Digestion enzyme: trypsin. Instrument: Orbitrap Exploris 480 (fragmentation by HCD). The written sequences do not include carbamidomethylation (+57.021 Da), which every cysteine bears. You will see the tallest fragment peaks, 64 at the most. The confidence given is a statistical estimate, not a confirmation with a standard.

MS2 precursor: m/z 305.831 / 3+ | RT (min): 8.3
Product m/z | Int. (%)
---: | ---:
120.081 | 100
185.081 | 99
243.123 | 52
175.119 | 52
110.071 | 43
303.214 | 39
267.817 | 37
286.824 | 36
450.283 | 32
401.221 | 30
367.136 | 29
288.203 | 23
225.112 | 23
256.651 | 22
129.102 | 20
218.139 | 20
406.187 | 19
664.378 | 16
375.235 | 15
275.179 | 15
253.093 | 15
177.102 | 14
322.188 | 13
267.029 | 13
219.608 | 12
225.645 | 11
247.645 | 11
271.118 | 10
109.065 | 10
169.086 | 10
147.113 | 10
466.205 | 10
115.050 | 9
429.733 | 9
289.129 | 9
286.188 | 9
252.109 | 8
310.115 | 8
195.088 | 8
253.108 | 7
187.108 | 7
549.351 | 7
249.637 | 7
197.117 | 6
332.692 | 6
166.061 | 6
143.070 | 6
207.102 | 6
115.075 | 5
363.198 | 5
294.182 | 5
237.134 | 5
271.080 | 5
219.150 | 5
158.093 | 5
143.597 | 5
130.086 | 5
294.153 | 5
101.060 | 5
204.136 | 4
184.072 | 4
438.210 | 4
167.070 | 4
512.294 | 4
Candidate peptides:
1. GGHDVFKR - very high
Calculated monoisotopic mass: 914.4722 Da
Bonds covered: 7 of 7
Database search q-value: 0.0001
Taxon: Streptomyces albidoflavus
Stretches of unproven order: none
Explained peaks: [(175.12, "y(1)"), (303.21, "y(2)"), (450.28, "y(3)"), (225.65, "y(3)(2+)"), (549.35, "y(4)"), (275.18, "y(4)(2+)"), (664.38, "y(5)"), (332.69, "y(5)(2+)"), (401.22, "y(6)(2+)"), (267.82, "y(6)(3+)"), (429.73, "y(7)(2+)"), (286.82, "y(7)(3+)"), (115.05, "b(2)"), (252.11, "b(3)"), (367.14, "b(4)"), (184.07, "b(4)(2+)"), (466.21, "b(5)"), (158.09, "y(1)-NH3"), (286.19, "y(2)-NH3"), (143.60, "y(2)-NH3(2+)"), (438.21, "a(5)"), (195.09, "internal GH"), (253.09, "internal HD"), (310.12, "internal GHD"), (110.07, "immonium H"), (120.08, "immonium F")]